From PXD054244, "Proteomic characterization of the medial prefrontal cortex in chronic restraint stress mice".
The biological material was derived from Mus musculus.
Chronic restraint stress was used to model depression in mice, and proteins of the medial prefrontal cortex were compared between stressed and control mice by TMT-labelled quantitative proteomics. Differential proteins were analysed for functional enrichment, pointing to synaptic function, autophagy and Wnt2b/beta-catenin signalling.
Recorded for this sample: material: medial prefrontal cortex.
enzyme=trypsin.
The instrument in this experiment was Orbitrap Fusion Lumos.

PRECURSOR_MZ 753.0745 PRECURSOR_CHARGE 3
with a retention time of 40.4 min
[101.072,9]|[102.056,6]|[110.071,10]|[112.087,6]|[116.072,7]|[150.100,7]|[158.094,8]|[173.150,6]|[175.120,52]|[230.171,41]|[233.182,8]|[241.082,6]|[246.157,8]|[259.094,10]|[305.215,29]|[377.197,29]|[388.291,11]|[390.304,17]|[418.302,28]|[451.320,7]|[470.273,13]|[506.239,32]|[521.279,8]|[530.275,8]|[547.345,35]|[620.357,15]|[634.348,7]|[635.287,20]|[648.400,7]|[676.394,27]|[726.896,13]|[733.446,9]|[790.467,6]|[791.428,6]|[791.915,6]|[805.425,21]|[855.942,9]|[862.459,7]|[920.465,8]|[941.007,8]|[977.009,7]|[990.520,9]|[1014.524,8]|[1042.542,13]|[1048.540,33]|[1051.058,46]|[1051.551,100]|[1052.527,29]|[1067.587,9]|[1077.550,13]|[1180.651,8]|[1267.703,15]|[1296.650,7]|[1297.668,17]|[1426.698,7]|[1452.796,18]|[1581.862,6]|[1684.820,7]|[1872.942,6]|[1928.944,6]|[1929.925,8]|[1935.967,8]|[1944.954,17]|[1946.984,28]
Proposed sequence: [+304.2071]-LEEEGQSLK[+304.2071]EEMAR, probability 99%
Mods: a TMTpro tag on the N-terminus and a TMTpro tag on K9
Formula: C83[13C]14H163N21[15N]4O33S
Mass error: +4.4 ppm
Bond coverage: 13 of 13
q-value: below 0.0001
Source protein: Glial fibrillary acidic protein (Gfap, P03995)
Organism: Mus musculus
Measured neutral mass: 2256.202 Da
Stretches of unproven order: none
Peak labels:
175.120	y1
246.157	y2
377.197	y3
506.239	y4
635.287	y5
1067.587	y6
1180.651	y7
1267.703	y8
634.348	y8^2
1452.796	y10
726.896	y10^2
1581.862	y11
791.428	y11^2
855.942	y12^2
920.465	y13^2
418.302	b1
547.345	b2
676.394	b3
805.425	b4
862.459	b5
990.520	b6
1077.550	b7
941.007	b11^2
158.094	y1-17
390.304	a1
648.400	a3
241.082	int EE-18
259.094	int EE
101.072	imm Q
102.056	imm E
112.087	imm R-17
305.215	whole tag